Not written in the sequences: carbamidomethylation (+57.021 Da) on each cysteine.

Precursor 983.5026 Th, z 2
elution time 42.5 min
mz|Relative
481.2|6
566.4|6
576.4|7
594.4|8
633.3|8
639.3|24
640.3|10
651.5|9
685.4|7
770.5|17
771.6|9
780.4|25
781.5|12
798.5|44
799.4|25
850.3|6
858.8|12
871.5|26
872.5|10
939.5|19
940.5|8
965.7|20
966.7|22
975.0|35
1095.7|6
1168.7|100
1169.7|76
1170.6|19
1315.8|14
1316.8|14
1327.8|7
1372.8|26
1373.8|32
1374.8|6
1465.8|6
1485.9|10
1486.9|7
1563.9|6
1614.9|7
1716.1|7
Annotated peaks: b4 481.2, a5 566.4, b5-H2O 576.4, b5 594.4, y5 639.3, y5 isotope 640.3, b6 651.5, y6 770.5, y6 isotope 771.6, b7-H2O 780.4, b7-H2O isotope 781.5, b7 798.5, b7 isotope 799.4, y15^2 858.8, y7 871.5, y7 isotope 872.5, b10 1095.7, y10 1168.7, y10 isotope 1169.7, y11 1315.8, y11 isotope 1316.8, b12 1327.8, y12 1372.8, y13 1485.9, y13 isotope 1486.9, b14 1563.9, y14 1614.9, y15 1716.1
Call: LHTELGFPTVTMHVNNR, almost certain, 99%
Formula: C86H136N26O25S
Calculated mass: 1964.9891 Da
Precursor mass error: +0.8 ppm
Matched intensity: 74%
Cleavages seen: 10 of 16
Measured neutral mass: 1964.991 Da
Residues whose order the peaks leave open: L1-H2, P8-V10, H13-V14, N15-R17

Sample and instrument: The sample originates from Cutibacterium granulosum DSM 20700. The proteins underwent trypsin digestion. The instrument in this experiment was Orbitrap Fusion Lumos; ions were fragmented by CID. Fragment masses are of low resolution, good to about 0.5 m/z.